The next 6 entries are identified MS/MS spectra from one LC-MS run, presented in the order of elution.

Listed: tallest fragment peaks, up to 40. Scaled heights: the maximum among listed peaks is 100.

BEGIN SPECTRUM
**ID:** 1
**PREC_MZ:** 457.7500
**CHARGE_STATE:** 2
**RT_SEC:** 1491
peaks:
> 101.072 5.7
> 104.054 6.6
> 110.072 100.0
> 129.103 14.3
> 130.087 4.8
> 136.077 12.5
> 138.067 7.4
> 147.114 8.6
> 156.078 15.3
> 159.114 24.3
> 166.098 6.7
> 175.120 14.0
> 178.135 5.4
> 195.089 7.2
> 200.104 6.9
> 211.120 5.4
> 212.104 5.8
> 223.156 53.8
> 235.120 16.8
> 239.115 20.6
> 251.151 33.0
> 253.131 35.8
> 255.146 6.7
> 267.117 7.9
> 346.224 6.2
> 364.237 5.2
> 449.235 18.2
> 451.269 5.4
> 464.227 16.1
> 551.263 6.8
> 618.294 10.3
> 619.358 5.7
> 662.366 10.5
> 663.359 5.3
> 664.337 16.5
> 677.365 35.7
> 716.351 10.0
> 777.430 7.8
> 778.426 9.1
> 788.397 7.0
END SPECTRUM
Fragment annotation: 156.078 y1 +H, 253.131 y2 +P, 464.227 y4 +PN, 551.263 y5 +S, 777.430 y7 +II, 251.151 b2 +HI, 364.237 b3 +I, 451.269 b4 +S, 662.366 b6 +PN, 138.067 y1-H2O, 235.120 y2-H2O, 346.224 b3-H2O, 223.156 a2, 449.235 precursor-NH3^2, 212.104 int. PN, 110.072 imm(H)
Putative peptide: HIISPNPH
Estimated probability: 0.99

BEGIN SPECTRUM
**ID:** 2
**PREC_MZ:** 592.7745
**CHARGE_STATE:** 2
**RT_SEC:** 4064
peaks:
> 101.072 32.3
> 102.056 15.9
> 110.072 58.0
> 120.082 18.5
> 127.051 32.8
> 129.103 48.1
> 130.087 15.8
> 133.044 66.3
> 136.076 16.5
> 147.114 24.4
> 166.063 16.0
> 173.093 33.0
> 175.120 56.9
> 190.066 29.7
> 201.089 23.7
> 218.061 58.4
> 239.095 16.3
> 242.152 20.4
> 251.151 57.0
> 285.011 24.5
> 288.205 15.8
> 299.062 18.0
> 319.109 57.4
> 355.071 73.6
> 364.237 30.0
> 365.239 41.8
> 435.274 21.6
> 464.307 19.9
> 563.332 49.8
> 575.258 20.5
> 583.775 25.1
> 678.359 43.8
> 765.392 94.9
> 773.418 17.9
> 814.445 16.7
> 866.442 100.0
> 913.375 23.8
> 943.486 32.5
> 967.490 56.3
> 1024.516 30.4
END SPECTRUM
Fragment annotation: 175.120 y1 +R, 288.205 y2 +L, 435.274 y3 +F, 563.332 y4 +Q, 678.359 y5 +D, 765.392 y6 +S, 866.442 y7 +T, 967.490 y8 +T, 1024.516 y9 +G, 218.061 b2 +C[Carbamidomethyl]G, 319.109 b3 +T, 133.044 a1, 190.066 a2, 583.775 precursor-H2O^2, 101.072 imm(Q), 120.082 imm(F)
Putative peptide: C[Carbamidomethyl]GTTSDQFLR
Estimated probability: 0.99

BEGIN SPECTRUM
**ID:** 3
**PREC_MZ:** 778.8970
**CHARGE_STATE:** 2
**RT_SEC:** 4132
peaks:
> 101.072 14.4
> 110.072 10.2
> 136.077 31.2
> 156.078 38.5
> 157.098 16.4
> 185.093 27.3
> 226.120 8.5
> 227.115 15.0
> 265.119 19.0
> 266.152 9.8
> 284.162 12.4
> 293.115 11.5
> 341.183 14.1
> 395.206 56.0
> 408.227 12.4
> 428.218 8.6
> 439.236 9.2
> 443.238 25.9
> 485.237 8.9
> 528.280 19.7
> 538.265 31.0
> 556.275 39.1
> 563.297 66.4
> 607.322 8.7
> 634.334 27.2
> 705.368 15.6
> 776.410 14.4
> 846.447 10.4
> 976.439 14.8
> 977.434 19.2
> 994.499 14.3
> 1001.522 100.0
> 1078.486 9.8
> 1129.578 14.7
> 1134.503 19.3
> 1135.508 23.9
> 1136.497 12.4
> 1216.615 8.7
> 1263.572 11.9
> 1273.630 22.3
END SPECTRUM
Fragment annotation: 156.078 y1 +H, 227.115 y2 +A, 395.206 y4 +PA, 563.297 y6 +PA, 634.334 y7 +A, 705.368 y8 +A, 776.410 y9 +A, 1001.522 y11 +PQ, 1129.578 y13 +GA, 1216.615 y14 +S, 1273.630 y15 +G, 185.093 b2 +SP, 284.162 b3 +V, 341.183 b4 +G, 428.218 b5 +S, 485.237 b6 +G, 556.275 b7 +A, 994.499 b12, 266.152 b3-H2O, 538.265 b7-H2O, 157.098 a2, 528.280 a7, 226.120 int. PQ, 408.227 int. PAPAA, 439.236 int. PQAAA, 101.072 imm(Q), 110.072 imm(H)
Putative peptide: SPVGSGAPQAAAPAPAAH
Estimated probability: 0.99

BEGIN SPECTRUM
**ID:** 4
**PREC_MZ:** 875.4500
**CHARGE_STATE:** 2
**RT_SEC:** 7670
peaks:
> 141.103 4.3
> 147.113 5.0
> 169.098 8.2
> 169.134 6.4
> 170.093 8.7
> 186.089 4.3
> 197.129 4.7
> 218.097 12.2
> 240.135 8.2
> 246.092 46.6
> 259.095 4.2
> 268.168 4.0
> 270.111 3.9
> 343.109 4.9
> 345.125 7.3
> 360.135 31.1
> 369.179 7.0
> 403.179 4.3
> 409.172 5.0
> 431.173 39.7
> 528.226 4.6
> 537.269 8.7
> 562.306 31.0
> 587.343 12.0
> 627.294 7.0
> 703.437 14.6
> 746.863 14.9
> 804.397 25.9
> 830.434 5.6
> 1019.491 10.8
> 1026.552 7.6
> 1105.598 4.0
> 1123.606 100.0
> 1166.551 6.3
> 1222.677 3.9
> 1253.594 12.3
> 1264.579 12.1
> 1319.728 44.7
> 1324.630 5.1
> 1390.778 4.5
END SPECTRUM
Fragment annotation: 147.113 y1 +K, 587.343 y5, 830.434 y7 +NE, 1026.552 y9 +PV, 1123.606 y10 +P, 562.306 y10^2, 1222.677 y11 +V, 1319.728 y12 +P, 246.092 b2 +NM, 360.135 b3 +N, 431.173 b4 +A, 528.226 b5 +P, 627.294 b6 +V, 1105.598 y10-H2O, 343.109 b3-NH3, 218.097 a2, 403.179 a4, 141.103 int. AP-CO, 169.098 int. AP, 169.134 int. PV-CO, 186.089 int. NA, 197.129 int. PV, 268.168 int. APV, 537.269 int. PPVNE
Putative peptide: NMNAPVPPVNEPETLK
Estimated probability: 0.99

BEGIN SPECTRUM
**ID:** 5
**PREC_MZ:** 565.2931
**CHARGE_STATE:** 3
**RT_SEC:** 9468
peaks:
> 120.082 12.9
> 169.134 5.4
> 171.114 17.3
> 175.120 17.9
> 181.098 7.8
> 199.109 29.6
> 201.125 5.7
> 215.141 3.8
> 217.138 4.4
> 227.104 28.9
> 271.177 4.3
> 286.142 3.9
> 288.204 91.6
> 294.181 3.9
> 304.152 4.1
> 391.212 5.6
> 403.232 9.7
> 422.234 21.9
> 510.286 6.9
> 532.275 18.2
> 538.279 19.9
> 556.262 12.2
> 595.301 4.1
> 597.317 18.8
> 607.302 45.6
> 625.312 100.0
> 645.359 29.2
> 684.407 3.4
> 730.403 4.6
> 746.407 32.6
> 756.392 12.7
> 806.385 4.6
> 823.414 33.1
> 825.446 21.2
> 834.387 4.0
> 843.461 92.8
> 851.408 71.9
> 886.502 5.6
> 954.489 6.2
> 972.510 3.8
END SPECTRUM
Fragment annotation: 175.120 y1 +R, 288.204 y2 +I, 403.232 y3 +D, 532.275 y4 +E, 645.359 y5 +L, 746.407 y6 +T, 843.461 y7 +P, 422.234 y7^2, 972.510 y8 +E, 391.212 b3 +RFS, 538.279 b4 +F, 625.312 b5 +S, 851.408 b7 +PE, 271.177 y2-NH3, 825.446 y7-H2O, 954.489 y8-H2O, 607.302 b5-H2O, 304.152 b5-H2O^2, 834.387 b7-NH3, 510.286 a4, 597.317 a5, 823.414 a7, 171.114 int. PT-CO, 181.098 int. PT-H2O, 199.109 int. PT, 215.141 int. TL, 227.104 int. PE, 556.262 int. PTLED, 120.082 imm(F)
Putative peptide: RFSFSPEPTLEDIR
Estimated probability: 0.99

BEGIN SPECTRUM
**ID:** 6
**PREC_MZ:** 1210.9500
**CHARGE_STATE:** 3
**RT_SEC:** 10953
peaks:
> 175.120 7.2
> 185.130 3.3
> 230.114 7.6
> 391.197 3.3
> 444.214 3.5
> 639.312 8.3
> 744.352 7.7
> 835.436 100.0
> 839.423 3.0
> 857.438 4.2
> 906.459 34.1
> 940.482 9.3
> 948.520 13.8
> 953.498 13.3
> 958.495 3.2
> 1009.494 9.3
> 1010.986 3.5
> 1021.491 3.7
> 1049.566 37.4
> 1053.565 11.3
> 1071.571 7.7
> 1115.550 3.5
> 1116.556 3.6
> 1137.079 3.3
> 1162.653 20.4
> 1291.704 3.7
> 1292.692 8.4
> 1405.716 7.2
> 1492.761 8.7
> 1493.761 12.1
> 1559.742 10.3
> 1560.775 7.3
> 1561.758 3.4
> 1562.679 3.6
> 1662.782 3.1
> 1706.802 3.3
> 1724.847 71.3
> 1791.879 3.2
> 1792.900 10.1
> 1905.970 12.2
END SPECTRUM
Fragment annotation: 175.120 y1 +R, 391.197 y3 +ES, 639.312 y5 +TF, 835.436 y7 +PV, 948.520 y8 +I, 1049.566 y9 +T, 1162.653 y10 +I, 1291.704 y11 +E, 1405.716 y12 +N, 1492.761 y13 +S, 1792.900 y16 +ATQ, 1905.970 y17 +L, 953.498 y17^2, 185.130 int. LA, 230.114 int. TQ, 444.214 int. SNEI, 1493.761 y13 isotope
Putative peptide: SSLSPEGTLTVEAPMPKLATQSNEITIPVTFESR
Estimated probability: 0.90

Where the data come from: This one is from Homo sapiens. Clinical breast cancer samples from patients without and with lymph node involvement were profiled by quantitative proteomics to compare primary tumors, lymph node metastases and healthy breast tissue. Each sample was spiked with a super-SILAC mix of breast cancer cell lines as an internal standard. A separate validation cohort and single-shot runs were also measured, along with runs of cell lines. The sample: material: cell line. Peptide fragmentation: HCD.